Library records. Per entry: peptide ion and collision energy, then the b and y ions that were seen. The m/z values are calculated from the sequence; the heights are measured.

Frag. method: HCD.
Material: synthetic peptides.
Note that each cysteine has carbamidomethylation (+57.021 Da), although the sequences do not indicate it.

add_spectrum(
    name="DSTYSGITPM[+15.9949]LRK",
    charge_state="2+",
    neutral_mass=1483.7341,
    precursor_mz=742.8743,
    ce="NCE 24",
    peakList=[
    (304.114,29,"b3"),
    (467.177,21,"b4"),
    (509.789,37,"y9^2"),
    (554.209,15,"b5"),
    (591.321,54,"y10^2"),
    (641.845,43,"y11^2"),
    (660.386,75,"y5"),
    (685.361,69,"y12^2"),
    (724.315,29,"b7"),
    (761.434,100,"y6"),
    (825.362,25,"b8"),
    (874.518,28,"y7"),
    (931.539,78,"y8"),
    (1018.571,97,"y9"),
    (1181.635,22,"y10")
]
)

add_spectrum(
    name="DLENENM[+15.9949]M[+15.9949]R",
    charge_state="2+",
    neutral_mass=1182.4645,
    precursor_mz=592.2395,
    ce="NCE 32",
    peakList=[
    (175.119,18,"y1"),
    (229.118,100,"b2"),
    (322.154,27,"y2"),
    (358.161,15,"b3"),
    (469.190,32,"y3"),
    (583.233,58,"y4"),
    (601.246,15,"b5"),
    (712.275,43,"y5"),
    (826.318,99,"y6"),
    (955.361,58,"y7")
]
)

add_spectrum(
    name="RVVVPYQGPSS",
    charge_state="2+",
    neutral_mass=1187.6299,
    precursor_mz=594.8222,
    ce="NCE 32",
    peakList=[
    (106.050,7,"y1"),
    (193.082,8,"y2"),
    (256.177,8,"b2"),
    (276.187,6,"b5^2"),
    (290.135,42,"y3"),
    (347.156,30,"y4"),
    (355.245,7,"b3"),
    (450.259,6,"b8^2"),
    (454.314,100,"b4"),
    (475.215,11,"y5"),
    (714.430,32,"b6"),
    (735.331,31,"y7"),
    (842.488,83,"b7"),
    (899.510,77,"b8")
]
)

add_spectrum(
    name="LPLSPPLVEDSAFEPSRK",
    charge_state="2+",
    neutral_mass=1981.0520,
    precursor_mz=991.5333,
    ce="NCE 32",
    peakList=[
    (211.144,11,"b2"),
    (324.228,4,"b3"),
    (411.260,12,"b4"),
    (487.299,10,"y4"),
    (616.341,2,"y5"),
    (737.880,9,"y13^2"),
    (763.410,2,"y6"),
    (786.407,100,"y14^2"),
    (829.923,10,"y15^2"),
    (921.479,11,"y8"),
    (934.991,9,"y17^2"),
    (1036.506,5,"y9"),
    (1165.548,10,"y10"),
    (1264.617,6,"y11"),
    (1377.701,3,"y12"),
    (1474.754,15,"y13"),
    (1571.806,25,"y14"),
    (1658.838,5,"y15"),
    (1771.922,2,"y16")
]
)

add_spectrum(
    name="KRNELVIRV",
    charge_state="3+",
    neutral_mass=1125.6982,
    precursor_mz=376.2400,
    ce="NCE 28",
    peakList=[
    (118.086,4,"y1"),
    (194.139,1,"y3^2"),
    (243.674,4,"y4^2"),
    (264.648,8,"b4^2"),
    (274.187,8,"y2"),
    (285.203,1,"b2"),
    (321.190,10,"b5^2"),
    (370.724,3,"b6^2"),
    (387.271,98,"y3"),
    (399.246,2,"b3"),
    (486.340,100,"y4"),
    (499.809,17,"y8^2"),
    (528.289,11,"b4"),
    (599.424,14,"y5"),
    (641.373,8,"b5"),
    (728.466,1,"y6"),
    (740.441,1,"b6")
]
)

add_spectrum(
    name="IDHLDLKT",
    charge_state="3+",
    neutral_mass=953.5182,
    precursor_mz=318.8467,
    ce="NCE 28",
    peakList=[
    (120.066,59,"y1"),
    (229.118,12,"b2"),
    (248.160,35,"y2"),
    (361.245,22,"y3"),
    (363.711,21,"y6^2"),
    (366.177,100,"b3"),
    (421.224,21,"y7^2"),
    (476.271,13,"y4"),
    (479.261,15,"b4"),
    (589.356,16,"y5"),
    (594.288,77,"b5")
]
)

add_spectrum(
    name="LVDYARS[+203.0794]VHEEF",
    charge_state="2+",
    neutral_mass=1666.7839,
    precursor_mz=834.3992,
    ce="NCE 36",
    peakList=[
    (166.086,76,"y1"),
    (213.160,64,"b2"),
    (328.187,64,"b3"),
    (424.171,16,"y3"),
    (491.250,6,"b4"),
    (561.230,100,"y4"),
    (660.299,5,"y5"),
    (718.388,56,"b6"),
    (1107.568,7,"b8"),
    (1177.548,5,"y8"),
    (1244.627,13,"b9"),
    (1455.639,29,"y10")
]
)

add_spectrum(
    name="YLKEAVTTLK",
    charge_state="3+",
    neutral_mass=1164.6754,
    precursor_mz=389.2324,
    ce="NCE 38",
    peakList=[
    (147.113,100,"y1"),
    (260.197,74,"y2"),
    (267.650,1,"b4^2"),
    (277.155,11,"b2"),
    (361.245,39,"y3"),
    (405.250,5,"b3"),
    (445.271,3,"y8^2"),
    (462.292,53,"y4"),
    (534.292,22,"b4"),
    (561.361,6,"y5"),
    (605.329,17,"b5"),
    (632.398,8,"y6"),
    (761.440,11,"y7"),
    (889.535,1,"y8")
]
)

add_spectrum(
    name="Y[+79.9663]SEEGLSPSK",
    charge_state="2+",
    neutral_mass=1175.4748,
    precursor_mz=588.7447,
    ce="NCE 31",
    peakList=[
    (147.113,11,"y1"),
    (234.145,14,"y2"),
    (331.069,40,"b2"),
    (331.198,100,"y3"),
    (418.230,85,"y4"),
    (460.112,8,"b3"),
    (467.230,1,"y9^2"),
    (531.314,9,"y5"),
    (588.335,88,"y6"),
    (589.154,4,"b4"),
    (646.176,5,"b5"),
    (717.378,53,"y7"),
    (759.260,4,"b6"),
    (846.420,41,"y8"),
    (933.452,25,"y9")
]
)

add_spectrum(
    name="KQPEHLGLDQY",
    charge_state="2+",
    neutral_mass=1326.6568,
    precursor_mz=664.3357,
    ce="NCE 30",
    peakList=[
    (182.081,45,"y1"),
    (257.161,26,"b2"),
    (310.140,19,"y2"),
    (395.714,8,"b7^2"),
    (425.167,6,"y3"),
    (483.256,21,"b4"),
    (509.769,37,"b9^2"),
    (573.799,32,"b10^2"),
    (595.272,5,"y5"),
    (620.315,18,"b5"),
    (708.356,8,"y6"),
    (733.399,15,"b6"),
    (790.421,8,"b7"),
    (845.415,24,"y7"),
    (903.505,15,"b8"),
    (974.458,5,"y8"),
    (1018.532,27,"b9"),
    (1071.510,100,"y9"),
    (1146.590,5,"b10")
]
)

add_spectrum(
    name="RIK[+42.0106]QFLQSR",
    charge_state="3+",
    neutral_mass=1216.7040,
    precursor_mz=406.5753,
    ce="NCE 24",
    peakList=[
    (175.119,7,"y1"),
    (220.653,14,"b3^2"),
    (252.150,6,"y4^2"),
    (262.151,16,"y2"),
    (270.192,6,"b2"),
    (284.682,22,"b4^2"),
    (325.685,1,"y5^2"),
    (358.216,9,"b5^2"),
    (390.210,100,"y3"),
    (440.298,37,"b3"),
    (503.294,64,"y4"),
    (568.357,70,"b4"),
    (650.362,40,"y5"),
    (715.425,51,"b5"),
    (778.421,6,"y6"),
    (828.509,3,"b6")
]
)